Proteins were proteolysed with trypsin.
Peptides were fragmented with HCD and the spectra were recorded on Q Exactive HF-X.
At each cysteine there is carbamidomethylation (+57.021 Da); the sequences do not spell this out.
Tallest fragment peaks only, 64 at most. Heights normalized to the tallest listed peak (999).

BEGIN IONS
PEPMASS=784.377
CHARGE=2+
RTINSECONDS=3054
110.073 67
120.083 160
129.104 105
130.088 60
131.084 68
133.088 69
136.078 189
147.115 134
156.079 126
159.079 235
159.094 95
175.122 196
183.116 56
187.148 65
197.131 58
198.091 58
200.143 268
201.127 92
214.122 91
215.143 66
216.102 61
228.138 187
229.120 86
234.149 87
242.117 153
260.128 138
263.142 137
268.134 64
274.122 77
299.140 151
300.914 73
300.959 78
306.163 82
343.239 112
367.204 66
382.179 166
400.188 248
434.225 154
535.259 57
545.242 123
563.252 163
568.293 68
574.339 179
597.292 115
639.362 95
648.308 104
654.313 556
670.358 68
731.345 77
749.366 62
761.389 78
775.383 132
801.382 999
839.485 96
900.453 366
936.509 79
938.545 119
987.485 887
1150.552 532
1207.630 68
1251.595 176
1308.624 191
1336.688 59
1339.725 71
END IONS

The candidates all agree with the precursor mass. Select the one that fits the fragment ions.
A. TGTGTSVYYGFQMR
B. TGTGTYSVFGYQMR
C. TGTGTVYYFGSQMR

TGTGTYSVFGYQMR (B).

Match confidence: 99%
Labelled peaks:
175.122  y1
306.163  y2
434.225  y3
597.292  y4
654.313  y5
801.382  y6
900.453  y7
987.485  y8
1150.552  y9
1251.595  y10
1308.624  y11
159.079  b2
260.128  b3
242.117  b3-H2O
299.140  b4-H2O
400.188  b5-H2O
563.252  b6-H2O
749.366  b8-H2O
131.084  a2
198.091  int. GTG-H2O
216.102  int. GTG
120.083  imm(F)
136.078  imm(Y)